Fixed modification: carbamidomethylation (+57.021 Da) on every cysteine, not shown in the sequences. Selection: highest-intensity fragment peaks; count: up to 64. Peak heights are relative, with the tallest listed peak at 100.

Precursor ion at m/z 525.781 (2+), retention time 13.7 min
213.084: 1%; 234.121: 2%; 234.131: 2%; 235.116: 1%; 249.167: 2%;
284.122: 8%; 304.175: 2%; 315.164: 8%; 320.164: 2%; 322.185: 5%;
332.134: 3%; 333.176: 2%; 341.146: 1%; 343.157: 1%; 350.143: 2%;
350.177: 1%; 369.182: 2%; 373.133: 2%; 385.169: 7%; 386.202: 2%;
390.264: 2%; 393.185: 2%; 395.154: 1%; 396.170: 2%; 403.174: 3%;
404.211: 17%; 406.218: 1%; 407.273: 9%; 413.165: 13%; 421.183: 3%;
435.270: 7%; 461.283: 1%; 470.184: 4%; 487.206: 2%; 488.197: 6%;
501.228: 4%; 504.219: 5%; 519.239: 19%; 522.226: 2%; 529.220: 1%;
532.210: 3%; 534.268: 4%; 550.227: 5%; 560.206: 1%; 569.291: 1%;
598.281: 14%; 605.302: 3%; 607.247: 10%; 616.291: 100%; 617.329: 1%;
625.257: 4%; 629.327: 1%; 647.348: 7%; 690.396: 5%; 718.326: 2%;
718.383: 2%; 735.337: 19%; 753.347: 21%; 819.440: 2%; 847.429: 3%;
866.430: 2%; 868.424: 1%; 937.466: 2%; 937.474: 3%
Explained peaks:
616.291 y6
753.347 y7
735.337 y7-H2O
519.239 y5
404.211 y4
598.281 y6-H2O
413.165 int(PDAE)
407.273 a4
284.122 int(PDA)
315.164 y3-H2O
435.270 b4
647.348 b6
322.185 int(ALH)
501.228 y5-H2O
470.184 int(PDAEG)
421.183 int(HPDA)
847.429 b8
937.474 y9
866.430 y8
386.202 y4-H2O
350.143 int(HPD)
373.133 int(DAEG)
333.176 y3
718.383 b7
213.084 int(PD)
235.116 int(HP)
Putative IDs:
* LALHPDAEGK (very high, 99%)
Formula: C46H75N13O15
Calculated monoisotopic mass: 1049.5506 Da
Matched intensity: 74%
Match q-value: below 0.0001
From protein: Alpha-1-antitrypsin homolog (LOC113063022, A0A6P6LYM8)
Residues: 74-83
Order not shown by the fragments: G9-K10

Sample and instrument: Enzyme used for proteolysis: trypsin. Instrument | timsTOF Pro.